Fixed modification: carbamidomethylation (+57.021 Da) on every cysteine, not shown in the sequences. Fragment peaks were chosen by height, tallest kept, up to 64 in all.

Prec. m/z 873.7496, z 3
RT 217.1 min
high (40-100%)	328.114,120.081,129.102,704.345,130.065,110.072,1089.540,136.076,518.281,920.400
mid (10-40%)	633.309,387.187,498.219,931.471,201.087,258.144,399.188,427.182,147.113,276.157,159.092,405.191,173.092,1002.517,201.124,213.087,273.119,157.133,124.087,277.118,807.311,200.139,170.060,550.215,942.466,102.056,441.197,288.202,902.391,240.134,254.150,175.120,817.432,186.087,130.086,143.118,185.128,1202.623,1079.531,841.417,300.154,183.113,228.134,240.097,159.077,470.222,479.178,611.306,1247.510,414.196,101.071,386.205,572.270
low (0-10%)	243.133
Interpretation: AESDFEQLPDDVAISANIADIEEK, probability 99%
Calculated monoisotopic mass: 2618.2235 Da
Precursor error: +1.3 ppm
Matched intensity: 74%
Cleavages seen: 15 of 23
Protein match: Neutrophil cytosol factor 4 (NCF4, Q15080)
Precursor neutral mass: 2618.227 Da
Ion assignments: internal PDD at 328.11 | imm. F at 120.08 | y1-H2O at 129.10 | y6 at 704.35 | y10 at 1089.54 | y4 at 518.28 | b8 at 920.40 | y5 at 633.31 | y3-H2O at 387.19 | internal PDDVA at 498.22 | y8 at 931.47 | b2 at 201.09 | y2-H2O at 258.14 | internal PDDV at 427.18 | y1 at 147.11 | y2 at 276.16 | a2 at 173.09 | y9 at 1002.52 | internal IS at 201.12 | internal PD at 213.09 | internal SAN at 273.12 | internal AI-CO at 157.13 | internal FE at 277.12 | b7 at 807.31 | internal NI-CO at 200.14 | b5 at 550.22 | imm. E at 102.06 | internal LPDD at 441.20 | b8-H2O at 902.39 | y7 at 817.43 | internal AN at 186.09 | y1-NH3 at 130.09 | internal AI at 185.13 | y11 at 1202.62 | y16-H2O++ at 841.42 | internal IAD at 300.15 | internal IS-H2O at 183.11 | internal NI at 228.13 | internal SA at 159.08 | internal ESDF at 479.18 | internal PDDVAI at 611.31 | b11 at 1247.51 | internal NIAD at 414.20 | imm. Q at 101.07 | internal ISAN at 386.21 | internal IE at 243.13

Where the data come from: The sample analysed here came from Homo sapiens. Recorded for this sample: material: peripheral blood mononuclear cells; treatment: inflammatory stimulation; extract: cytoplasmic protein fraction; method: Q Exactive, shotgun LC-MS/MS. The digestion used trypsin. Fragmentation used: HCD.